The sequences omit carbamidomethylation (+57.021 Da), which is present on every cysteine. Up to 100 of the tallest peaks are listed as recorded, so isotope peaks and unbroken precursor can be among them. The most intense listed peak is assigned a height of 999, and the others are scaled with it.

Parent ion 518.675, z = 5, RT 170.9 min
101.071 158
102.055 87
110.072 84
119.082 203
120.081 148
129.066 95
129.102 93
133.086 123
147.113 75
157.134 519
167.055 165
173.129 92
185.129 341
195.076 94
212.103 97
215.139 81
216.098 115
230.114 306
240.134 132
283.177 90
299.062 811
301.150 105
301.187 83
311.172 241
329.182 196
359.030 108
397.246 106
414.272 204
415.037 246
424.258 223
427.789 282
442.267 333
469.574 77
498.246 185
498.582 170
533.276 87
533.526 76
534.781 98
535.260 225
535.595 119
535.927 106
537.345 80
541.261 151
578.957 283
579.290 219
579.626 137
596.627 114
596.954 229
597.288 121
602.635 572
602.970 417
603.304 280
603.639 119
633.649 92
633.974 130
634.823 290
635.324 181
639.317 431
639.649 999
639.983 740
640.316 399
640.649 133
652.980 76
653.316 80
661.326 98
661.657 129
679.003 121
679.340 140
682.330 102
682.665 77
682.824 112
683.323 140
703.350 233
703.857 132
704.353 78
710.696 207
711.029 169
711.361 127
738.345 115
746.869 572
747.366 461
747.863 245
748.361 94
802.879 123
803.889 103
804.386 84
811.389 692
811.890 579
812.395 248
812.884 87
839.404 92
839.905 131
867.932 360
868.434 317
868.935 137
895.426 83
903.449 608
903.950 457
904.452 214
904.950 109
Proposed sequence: LAGSLLTQALESHAEGFRERFEK (99%)
PTMs: none; Formula: C114H181N33O36; Monoisotopic mass: 2588.3347 Da; Bonds covered: 12 of 22; Protein: Mannosyl-oligosaccharide glucosidase (MOGS, Q13724); Protein's organism: Homo sapiens; Observed mass: 2588.339 Da
Assigned peaks:
  101.071 imm Q
  102.055 imm E
  110.072 imm H
  120.081 imm F
  129.066 internal-AG
  129.102 y1-H2O
  147.113 y1
  157.134 a2
  185.129 b2
  212.103 internal-TQ-H2O
  215.139 internal-LT
  216.098 internal-AGS
  230.114 internal-TQ
  301.150 internal-TQA
  301.187 a4
  311.172 b4-H2O
  329.182 b4
  414.272 a5
  424.258 b5-H2O
  442.267 b5
  498.246 y12^3
  498.582 y12^3 M+1
  534.781 y8^2
  537.345 b6-H2O
  541.261 y13^3
  578.957 y14^3
  579.290 y14^3 M+1
  579.626 y14^3 M+2
  602.635 y15^3
  602.970 y15^3 M+1
  603.304 y15^3 M+2
  603.639 y15^3 M+3
  634.823 y10^2
  635.324 y10^2 M+1
  679.003 y17^3
  679.340 y17^3 M+1
  703.350 y11^2
  703.857 y11^2 M+1
  704.353 y11^2 M+2
  746.869 y12^2
  747.366 y12^2 M+1
  747.863 y12^2 M+2
  748.361 y12^2 M+3
  802.879 y13-NH3^2
  811.389 y13^2
  811.890 y13^2 M+1
  812.395 y13^2 M+2
  867.932 y14^2
  868.434 y14^2 M+1
  868.935 y14^2 M+2
  903.449 y15^2
  903.950 y15^2 M+1
  904.452 y15^2 M+2
  904.950 y15^2 M+3

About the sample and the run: Sampled organism(s): Homo sapiens. The sample: method: Q Exactive, LC-MS/MS. Proteolytic enzyme: trypsin. Fragmentation method: HCD.